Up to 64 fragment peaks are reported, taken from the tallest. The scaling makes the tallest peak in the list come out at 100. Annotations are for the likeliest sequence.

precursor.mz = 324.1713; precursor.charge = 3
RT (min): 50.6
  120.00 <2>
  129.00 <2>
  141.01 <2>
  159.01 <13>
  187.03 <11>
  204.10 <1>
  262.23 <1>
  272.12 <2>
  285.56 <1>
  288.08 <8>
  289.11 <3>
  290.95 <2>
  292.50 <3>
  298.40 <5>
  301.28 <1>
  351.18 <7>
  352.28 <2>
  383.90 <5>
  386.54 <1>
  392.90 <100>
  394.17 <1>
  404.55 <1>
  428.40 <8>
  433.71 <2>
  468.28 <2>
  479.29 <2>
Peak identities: 120.00: imm(F), 129.00: y1-H2O, 159.01: a2, 290.95: y5^2, 351.18: y3, 352.28: y3 M+1, 392.90: y7^2, 428.40: y8^2
What it could be: {"DAFGTKFGK": "almost certain, 99%"}
Mods: none; Chemical formula: C45H67N11O13; Calculated mass: 969.4920 Da; Precursor error: +0.1 ppm; Species: Schizosaccharomyces pombe; Neutral mass: 969.492 Da; Residues whose order the peaks leave open: F3-G4, T5-K6, F7-K9

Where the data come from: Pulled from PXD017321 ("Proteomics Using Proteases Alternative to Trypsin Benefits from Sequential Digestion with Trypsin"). Organism(s): Schizosaccharomyces pombe OY26. Conditions of this sample: strain: oy26; material: whole cell lysate; extract: in-gel digest with AspN. enzyme=Asp-N. Run on LTQ Orbitrap Elite, fragmented with CID. Fragment tolerance: 0.5 m/z.